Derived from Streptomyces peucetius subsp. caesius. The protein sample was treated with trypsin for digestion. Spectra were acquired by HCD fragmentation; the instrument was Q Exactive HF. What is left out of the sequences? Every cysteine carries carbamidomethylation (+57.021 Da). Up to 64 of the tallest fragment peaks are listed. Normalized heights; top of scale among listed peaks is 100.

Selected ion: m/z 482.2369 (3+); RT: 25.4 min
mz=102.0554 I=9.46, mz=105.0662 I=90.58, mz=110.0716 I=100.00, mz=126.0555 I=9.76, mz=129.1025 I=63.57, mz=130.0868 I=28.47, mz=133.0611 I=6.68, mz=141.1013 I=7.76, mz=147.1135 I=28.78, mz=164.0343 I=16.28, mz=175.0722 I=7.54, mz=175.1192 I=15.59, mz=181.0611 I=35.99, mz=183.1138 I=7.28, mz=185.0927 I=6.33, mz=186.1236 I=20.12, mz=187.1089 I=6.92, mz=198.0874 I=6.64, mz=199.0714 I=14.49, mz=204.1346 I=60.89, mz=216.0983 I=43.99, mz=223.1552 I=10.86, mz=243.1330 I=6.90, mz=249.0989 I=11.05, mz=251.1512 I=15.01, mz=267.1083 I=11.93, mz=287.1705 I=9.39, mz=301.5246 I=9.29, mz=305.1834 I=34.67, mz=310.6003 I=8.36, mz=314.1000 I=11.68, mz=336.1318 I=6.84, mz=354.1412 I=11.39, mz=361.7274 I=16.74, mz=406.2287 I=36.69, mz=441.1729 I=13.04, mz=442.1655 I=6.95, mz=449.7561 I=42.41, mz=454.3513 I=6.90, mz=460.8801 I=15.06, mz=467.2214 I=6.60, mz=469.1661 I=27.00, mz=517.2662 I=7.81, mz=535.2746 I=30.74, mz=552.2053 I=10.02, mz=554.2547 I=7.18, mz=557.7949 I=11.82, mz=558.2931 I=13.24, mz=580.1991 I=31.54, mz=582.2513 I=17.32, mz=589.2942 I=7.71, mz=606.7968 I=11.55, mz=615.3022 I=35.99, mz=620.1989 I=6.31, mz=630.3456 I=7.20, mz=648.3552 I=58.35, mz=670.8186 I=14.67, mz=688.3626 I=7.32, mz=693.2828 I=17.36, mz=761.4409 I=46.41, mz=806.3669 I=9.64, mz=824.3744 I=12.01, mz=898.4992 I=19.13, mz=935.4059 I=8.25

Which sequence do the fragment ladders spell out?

Precursor (3+) at m/z 482.2369: neutral mass 1443.689 Da.

y-ion series, C-terminus onward, starting at 19.018 (water plus a proton):
y1 147.1135: +128.0957 = K
y2 204.1346: +57.0211 = G
y3 305.1834: +101.0488 = T
y4 406.2287: +101.0453 = T
y5 535.2746: +129.0459 = E
y6 648.3552: +113.0806 = L/I
y7 761.4409: +113.0857 = L/I
y8 898.4992: +137.0583 = H
Last y -> MH+ (whole peptide): 546.20 = a gap, not read here

Partial sequence: [gap 546.20]HLLETTGK. Read L as L or I.

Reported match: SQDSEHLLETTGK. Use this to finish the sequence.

546.20 = SQDSE (calculated 546.192)
Calculated mass 1443.684 Da; observed 1443.689 Da.

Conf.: 99%
Explained peaks: immonium H 110.07, y1-18 129.10, y2 204.13, y6 648.36, y7 761.44, b2 216.10, y8^2 449.76, y4 406.23, y11^2 615.30, y3 305.18, y5 535.27, y1 147.11, y1-17 130.09, int. DSEH 469.17, y2-18 186.12, y8 898.50, int. HL 251.15, y12-17^2 670.82, b2-17 199.07, y10^2 iso1 558.29, int. EH 267.11, y10^2 557.79, b3-17 314.10, y11-17^2 606.80, int. SEH 354.14, int. EH-18 249.10, int. HL-28 223.16, immonium E 102.06, y3-18 287.17, y5-18 517.27, y6-18 630.35, y2-17 187.11, int. LE 243.13, int. SEH-18 336.13, b2-18 198.09